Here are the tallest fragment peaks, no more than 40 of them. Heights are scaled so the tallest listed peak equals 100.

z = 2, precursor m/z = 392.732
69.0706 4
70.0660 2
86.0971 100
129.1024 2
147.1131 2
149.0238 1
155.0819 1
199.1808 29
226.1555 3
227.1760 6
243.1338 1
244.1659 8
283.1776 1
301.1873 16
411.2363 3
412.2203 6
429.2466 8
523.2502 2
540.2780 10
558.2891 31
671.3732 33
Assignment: ILEQGPK
Match confidence: very strong, 99%
Runners-up: none
Modified residues: none
Elemental formula: C35H61N9O11
Calculated mass: 783.4491 Da
Explained intensity: 98%
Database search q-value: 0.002
Taxon: Sordaria macrospora
Measured neutral mass: 783.449 Da
Peptide ends: one end was not made by the enzyme
Fragment matches: [(70.07, "imm P"), (86.10, "imm L/I"), (129.10, "y1-H2O"), (147.11, "y1"), (155.08, "internal GP"), (199.18, "a2"), (226.16, "y2-H2O"), (227.18, "b2"), (243.13, "internal LE"), (244.17, "y2"), (283.18, "y3-H2O"), (301.19, "y3"), (411.24, "y4-H2O"), (412.22, "y4-NH3"), (429.25, "y4"), (540.28, "y5-H2O"), (558.29, "y5"), (671.37, "y6")]

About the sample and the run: Species: Sordaria macrospora. Digestion enzyme: trypsin. Mass spectrometer used: Q Exactive HF. Where isotope peaks gave a fragment's charge, it was converted to its singly charged m/z.